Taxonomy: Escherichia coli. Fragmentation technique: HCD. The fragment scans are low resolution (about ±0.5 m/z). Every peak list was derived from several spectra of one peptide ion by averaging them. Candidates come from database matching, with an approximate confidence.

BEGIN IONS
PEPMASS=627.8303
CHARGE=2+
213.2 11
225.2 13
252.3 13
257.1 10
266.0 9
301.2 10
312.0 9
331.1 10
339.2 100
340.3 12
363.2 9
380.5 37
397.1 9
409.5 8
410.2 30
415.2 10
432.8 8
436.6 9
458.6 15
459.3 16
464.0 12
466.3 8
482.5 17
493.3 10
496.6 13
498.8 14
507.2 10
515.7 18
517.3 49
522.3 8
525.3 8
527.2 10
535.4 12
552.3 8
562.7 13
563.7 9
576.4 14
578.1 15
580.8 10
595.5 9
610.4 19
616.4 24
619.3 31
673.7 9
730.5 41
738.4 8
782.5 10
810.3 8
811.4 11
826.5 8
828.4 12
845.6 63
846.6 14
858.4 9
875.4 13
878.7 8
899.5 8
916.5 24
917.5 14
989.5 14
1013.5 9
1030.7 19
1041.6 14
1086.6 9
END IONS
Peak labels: 225.2 = b(2), 339.2 = b(3), 363.2 = y(3)-NH3, 380.5 = y(3), 410.2 = b(4), 507.2 = b(5)-H2O, 517.3 = y(4), 525.3 = b(5), 616.4 = y(5), 619.3 = prec-H2O++, 730.5 = y(6), 738.4 = b(7), 845.6 = y(7), 846.6 = y(7) iso1, 858.4 = b(8)-NH3, 875.4 = b(8), 916.5 = y(8), 917.5 = y(8) iso1, 989.5 = b(9), 1013.5 = y(9)-NH3, 1030.7 = y(9)
Peptide: Q(-17.03)INADNVHNL(+6.02)K [very strong, 99%]
Modified residues: cyclisation to pyroglutamate on Q1 and a heavy SILAC label on L10
Formula: C47[13C]6H85N17O18
Share of listed intensity explained: 53%
Cleavages seen: 8 of 10
From protein: Quinoprotein glucose dehydrogenase (gcd, P15877)
Residues the ladder does not order: Q1-I2, L10-K11